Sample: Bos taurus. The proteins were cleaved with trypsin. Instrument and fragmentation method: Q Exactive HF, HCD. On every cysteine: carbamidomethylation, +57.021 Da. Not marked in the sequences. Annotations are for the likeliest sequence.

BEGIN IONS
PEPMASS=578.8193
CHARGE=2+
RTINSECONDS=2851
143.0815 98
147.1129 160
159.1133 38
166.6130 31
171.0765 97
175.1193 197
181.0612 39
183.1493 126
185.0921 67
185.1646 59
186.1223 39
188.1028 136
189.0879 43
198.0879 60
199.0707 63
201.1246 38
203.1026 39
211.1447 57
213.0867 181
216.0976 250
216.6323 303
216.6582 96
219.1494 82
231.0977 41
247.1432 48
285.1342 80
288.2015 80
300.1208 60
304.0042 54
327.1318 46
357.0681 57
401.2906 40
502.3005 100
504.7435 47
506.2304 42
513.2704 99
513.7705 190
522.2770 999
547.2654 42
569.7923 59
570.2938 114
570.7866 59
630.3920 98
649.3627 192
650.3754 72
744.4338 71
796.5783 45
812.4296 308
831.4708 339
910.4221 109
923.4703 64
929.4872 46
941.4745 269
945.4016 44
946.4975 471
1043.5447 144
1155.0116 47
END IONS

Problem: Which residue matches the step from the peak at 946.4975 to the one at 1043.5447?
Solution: A gap of 97.0472 fits proline (P), residue mass 97.0528.

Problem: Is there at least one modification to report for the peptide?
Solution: No reportable modification.

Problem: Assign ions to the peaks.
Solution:
y1+ +R: 175.12
y2+ +L: 288.20
y3+ +L: 401.29
y5+ +QT: 630.39
y6+ +N: 744.43
y7+ +S: 831.47
y8+ +D: 946.50
y9+ +P: 1043.54
y9++: 522.28
b2+ +LP: 211.14
y9-H2O++: 513.27
y9-NH3++: 513.77
a2+: 183.15
PD-CO internal: 185.09
PD internal: 213.09
PDS internal: 300.12

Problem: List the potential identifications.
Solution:
1. LPDSNQTLLR (prob. 0.99)
Probably co-isolated: NTEYFNQLK, charge 2, m/z 578.79; its peaks: y1+ 147.11, b2+ 216.10, y4+ 502.30, y5+ 649.36, y6+ 812.43, y7+ 941.47